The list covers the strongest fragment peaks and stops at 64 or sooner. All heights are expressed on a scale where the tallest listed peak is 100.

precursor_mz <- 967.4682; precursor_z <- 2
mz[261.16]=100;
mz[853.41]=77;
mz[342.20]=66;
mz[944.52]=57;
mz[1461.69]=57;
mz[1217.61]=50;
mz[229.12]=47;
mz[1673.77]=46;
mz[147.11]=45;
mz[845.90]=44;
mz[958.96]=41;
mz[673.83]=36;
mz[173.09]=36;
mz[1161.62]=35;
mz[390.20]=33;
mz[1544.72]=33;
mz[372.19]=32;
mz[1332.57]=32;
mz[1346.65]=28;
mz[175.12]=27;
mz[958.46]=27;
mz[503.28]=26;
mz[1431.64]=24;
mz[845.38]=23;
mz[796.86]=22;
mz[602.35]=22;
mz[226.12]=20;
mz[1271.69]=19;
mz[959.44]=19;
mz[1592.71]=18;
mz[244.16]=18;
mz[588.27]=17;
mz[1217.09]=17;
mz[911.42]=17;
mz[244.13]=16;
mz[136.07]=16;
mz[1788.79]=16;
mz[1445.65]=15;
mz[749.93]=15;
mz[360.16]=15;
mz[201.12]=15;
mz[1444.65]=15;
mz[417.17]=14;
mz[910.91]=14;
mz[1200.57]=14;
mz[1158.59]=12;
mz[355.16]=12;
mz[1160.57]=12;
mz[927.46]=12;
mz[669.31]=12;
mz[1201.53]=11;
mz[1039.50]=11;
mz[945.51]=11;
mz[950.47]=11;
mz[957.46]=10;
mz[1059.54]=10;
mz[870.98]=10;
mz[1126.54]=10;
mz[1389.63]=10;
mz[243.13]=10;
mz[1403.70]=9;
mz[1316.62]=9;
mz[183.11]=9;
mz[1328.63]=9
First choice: LDLMDEGTDARDVLENK
How sure: high, 90%
Modified residues: none | Chemical formula: C79H132N22O32S | Calculated mass: 1932.9099 Da | Precursor mass error: +6.2 ppm | Bond coverage: 13 of 16 | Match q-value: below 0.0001 | Order taken from the database: G7-T8, A10-D12
Assigned peaks:
mz[261.16]=100 <y_2>;
mz[853.41]=77 <y_15^2>;
mz[342.20]=66 <b_3>;
mz[944.52]=57 <y_8>;
mz[1461.69]=57 <y_13>;
mz[1217.61]=50 <y_11>;
mz[229.12]=47 <b_2>;
mz[1673.77]=46 <b_15>;
mz[147.11]=45 <y_1>;
mz[845.90]=44 <?>;
mz[958.96]=41 <precursor-18^2 M+1>;
mz[673.83]=36 <y_12^2>;
mz[173.09]=36 <?>;
mz[1161.62]=35 <?>;
mz[390.20]=33 <y_3>;
mz[1544.72]=33 <b_14>;
mz[372.19]=32 <y_3-18>;
mz[1332.57]=32 <b_12>;
mz[1346.65]=28 <y_12>;
mz[175.12]=27 <?>;
mz[958.46]=27 <precursor-18^2>;
mz[503.28]=26 <y_4>;
mz[1431.64]=24 <b_13>;
mz[845.38]=23 <?>;
mz[796.86]=22 <y_14^2>;
mz[602.35]=22 <y_5>;
mz[226.12]=20 <?>;
mz[1271.69]=19 <?>;
mz[959.44]=19 <?>;
mz[1592.71]=18 <y_14>;
mz[244.16]=18 <?>;
mz[588.27]=17 <b_5>;
mz[1217.09]=17 <?>;
mz[911.42]=17 <y_16^2 M+1>;
mz[244.13]=16 <y_2-17>;
mz[136.07]=16 <?>;
mz[1788.79]=16 <?>;
mz[1445.65]=15 <y_13-17 M+1>;
mz[749.93]=15 <?>;
mz[360.16]=15 <int DLM>;
mz[201.12]=15 <a_2>;
mz[1444.65]=15 <y_13-17>;
mz[417.17]=14 <?>;
mz[910.91]=14 <y_16^2>;
mz[1200.57]=14 <y_11-17>;
mz[1158.59]=12 <?>;
mz[355.16]=12 <?>;
mz[1160.57]=12 <?>;
mz[927.46]=12 <?>;
mz[669.31]=12 <?>;
mz[1201.53]=11 <?>;
mz[1039.50]=11 <?>;
mz[945.51]=11 <?>;
mz[950.47]=11 <?>;
mz[957.46]=10 <?>;
mz[1059.54]=10 <y_9>;
mz[870.98]=10 <?>;
mz[1126.54]=10 <?>;
mz[1389.63]=10 <?>;
mz[243.13]=10 <int LE>;
mz[1403.70]=9 <?>;
mz[1316.62]=9 <?>;
mz[183.11]=9 <?>;
mz[1328.63]=9 <y_12-18>

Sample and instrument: Species listed for the study: Homo sapiens and Mus musculus. The digest was prepared with trypsin. Tandem mass spectra were obtained on Q Exactive.